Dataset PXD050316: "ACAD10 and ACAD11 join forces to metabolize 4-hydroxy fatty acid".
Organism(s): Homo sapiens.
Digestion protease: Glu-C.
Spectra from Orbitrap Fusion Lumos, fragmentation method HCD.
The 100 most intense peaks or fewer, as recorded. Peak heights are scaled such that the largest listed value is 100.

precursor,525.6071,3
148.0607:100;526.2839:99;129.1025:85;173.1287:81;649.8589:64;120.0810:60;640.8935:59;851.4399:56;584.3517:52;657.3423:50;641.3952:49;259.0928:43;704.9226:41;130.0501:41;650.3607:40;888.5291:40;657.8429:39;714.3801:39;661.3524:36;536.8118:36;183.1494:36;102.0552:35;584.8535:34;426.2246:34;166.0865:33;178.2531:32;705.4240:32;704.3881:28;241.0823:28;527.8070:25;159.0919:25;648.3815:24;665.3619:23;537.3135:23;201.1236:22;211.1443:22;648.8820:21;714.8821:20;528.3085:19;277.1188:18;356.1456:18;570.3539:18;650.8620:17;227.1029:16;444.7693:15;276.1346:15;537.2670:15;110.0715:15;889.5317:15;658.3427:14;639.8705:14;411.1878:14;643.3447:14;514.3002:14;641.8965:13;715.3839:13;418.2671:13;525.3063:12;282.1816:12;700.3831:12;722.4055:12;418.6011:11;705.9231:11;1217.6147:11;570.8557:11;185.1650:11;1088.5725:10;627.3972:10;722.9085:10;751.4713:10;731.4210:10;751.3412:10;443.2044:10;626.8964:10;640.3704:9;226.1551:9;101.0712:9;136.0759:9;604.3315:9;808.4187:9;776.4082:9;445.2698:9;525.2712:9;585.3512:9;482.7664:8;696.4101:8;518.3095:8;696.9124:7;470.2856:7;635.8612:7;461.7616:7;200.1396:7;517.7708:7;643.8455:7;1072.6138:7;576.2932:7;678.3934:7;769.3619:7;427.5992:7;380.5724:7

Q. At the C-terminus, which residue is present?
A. Glutamate [E].

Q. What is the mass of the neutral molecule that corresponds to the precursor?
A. Applying (m/z − 1.00728) × 3 yields 1573.799 Da.

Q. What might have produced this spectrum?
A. PLAKDLLHPSPEEE 99%

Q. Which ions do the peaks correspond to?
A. 102.0552 E immonium | 110.0715 H immonium | 130.0501 y1-18 | 148.0607 y1 | 183.1494 a2 | 211.1443 b2 | 259.0928 y2-18 | 282.1816 b3 | 356.1456 int. PEE | 411.1878 int. PSPE | 444.7693 b8^2+ | 445.2698 b8^2+ M+1 | 527.8070 b10-18^2+ | 528.3085 b10-18^2+ M+1 | 536.8118 b10^2+ | 537.3135 b10^2+ M+1 | 649.8589 b12^2+ | 650.3607 b12^2+ M+1 | 650.8620 b12^2+ M+2 | 714.3801 b13^2+ | 714.8821 b13^2+ M+1 | 715.3839 b13^2+ M+2 | 751.4713 b7 | 888.5291 b8 | 889.5317 b8 M+1 | 1072.6138 b10

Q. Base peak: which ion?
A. The signal at m/z 148.0607 is annotated y1: the last residue (E), charge 1+.